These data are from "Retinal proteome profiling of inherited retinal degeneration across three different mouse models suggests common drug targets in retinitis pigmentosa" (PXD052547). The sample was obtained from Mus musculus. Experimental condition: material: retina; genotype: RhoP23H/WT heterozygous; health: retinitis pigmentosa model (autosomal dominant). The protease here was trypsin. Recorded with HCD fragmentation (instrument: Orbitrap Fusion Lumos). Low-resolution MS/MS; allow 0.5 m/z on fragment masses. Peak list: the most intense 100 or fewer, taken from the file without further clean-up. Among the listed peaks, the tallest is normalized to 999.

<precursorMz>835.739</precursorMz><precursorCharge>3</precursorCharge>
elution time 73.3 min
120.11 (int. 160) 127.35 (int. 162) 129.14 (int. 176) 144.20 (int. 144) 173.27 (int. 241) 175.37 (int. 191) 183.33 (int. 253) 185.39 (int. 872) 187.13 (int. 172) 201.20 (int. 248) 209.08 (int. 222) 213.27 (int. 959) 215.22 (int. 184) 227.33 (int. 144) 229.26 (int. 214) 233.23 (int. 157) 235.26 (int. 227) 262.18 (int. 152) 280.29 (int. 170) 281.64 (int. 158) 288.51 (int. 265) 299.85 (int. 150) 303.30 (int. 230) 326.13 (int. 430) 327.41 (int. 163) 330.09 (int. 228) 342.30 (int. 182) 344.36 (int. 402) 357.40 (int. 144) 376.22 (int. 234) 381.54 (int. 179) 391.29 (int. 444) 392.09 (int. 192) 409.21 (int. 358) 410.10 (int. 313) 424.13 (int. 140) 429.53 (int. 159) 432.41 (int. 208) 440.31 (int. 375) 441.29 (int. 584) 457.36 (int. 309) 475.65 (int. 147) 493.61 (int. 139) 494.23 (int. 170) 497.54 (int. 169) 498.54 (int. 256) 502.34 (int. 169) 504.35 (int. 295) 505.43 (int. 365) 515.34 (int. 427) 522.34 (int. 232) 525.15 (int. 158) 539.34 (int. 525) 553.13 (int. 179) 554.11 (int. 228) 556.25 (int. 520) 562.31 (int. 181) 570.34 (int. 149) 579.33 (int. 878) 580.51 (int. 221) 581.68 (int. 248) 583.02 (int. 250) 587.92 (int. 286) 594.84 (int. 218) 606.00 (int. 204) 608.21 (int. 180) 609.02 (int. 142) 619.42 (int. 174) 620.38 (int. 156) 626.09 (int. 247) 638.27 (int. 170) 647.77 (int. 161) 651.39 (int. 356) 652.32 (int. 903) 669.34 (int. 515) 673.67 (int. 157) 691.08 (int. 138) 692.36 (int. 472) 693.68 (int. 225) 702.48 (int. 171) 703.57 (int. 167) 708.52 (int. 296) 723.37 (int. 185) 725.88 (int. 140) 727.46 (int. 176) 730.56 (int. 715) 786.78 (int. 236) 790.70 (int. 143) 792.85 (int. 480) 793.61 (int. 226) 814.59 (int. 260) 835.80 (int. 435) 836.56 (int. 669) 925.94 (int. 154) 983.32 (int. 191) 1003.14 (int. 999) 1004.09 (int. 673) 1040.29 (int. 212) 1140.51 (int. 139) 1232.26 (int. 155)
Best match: EPVTLDFLDAELEDEN(+0.98)KEEIR
ID confidence: very weak
Competing matches: EPVTLDFLDAELEDENKEEIR via the M+1 peak [very weak]
Labelled peaks (top candidate): {"120.11": "imm F", "209.08": "b2-H2O or y3²⁺", "326.13": "b3", "409.21": "b4-H2O", "522.34": "b5-H2O", "638.27": "y10²⁺", "792.85": "y20³⁺", "925.94": "y15²⁺", "1040.29": "y17²⁺"}